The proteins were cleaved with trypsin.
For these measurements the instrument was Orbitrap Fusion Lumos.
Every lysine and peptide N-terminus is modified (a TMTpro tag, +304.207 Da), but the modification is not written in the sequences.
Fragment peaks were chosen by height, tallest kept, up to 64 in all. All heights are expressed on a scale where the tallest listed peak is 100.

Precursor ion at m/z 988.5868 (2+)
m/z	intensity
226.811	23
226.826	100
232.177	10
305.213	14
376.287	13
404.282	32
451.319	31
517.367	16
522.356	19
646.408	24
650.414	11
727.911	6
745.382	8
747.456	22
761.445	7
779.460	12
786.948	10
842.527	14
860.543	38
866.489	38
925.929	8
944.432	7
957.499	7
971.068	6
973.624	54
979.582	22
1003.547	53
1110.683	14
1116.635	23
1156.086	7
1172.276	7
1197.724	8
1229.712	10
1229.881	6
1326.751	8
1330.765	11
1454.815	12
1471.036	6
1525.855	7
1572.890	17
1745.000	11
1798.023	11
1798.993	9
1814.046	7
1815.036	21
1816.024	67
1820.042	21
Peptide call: VLETILHSEQAK
Estimated probability: 99%
Lower-ranked matches: n/a
PTMs: only the fixed ones
Precursor error: -0.4 ppm
Order not fixed by the main ion series: none
Peak labels: 973.62 -> b6 | 1003.55 -> y6 | 866.49 -> y5 | 860.54 -> b5 | 404.28 -> b1 | 451.32 -> y1 | 646.41 -> b3 | 1116.64 -> y7 | 979.58 -> prec-H2O++ | 747.46 -> b4 | 522.36 -> y2 | 1572.89 -> y11 | 517.37 -> b2 | 842.53 -> b5-H2O | 305.21 -> intact tag | 1110.68 -> b7 | 376.29 -> a1 | 779.46 -> y4 | 1454.82 -> b10 | 650.41 -> y3 | 1330.77 -> y9 | 786.95 -> y11++ | 1229.71 -> y8 | 1197.72 -> b8 | 1326.75 -> b9 | 1525.86 -> b11 | 761.45 -> y4-H2O | 727.91 -> b10++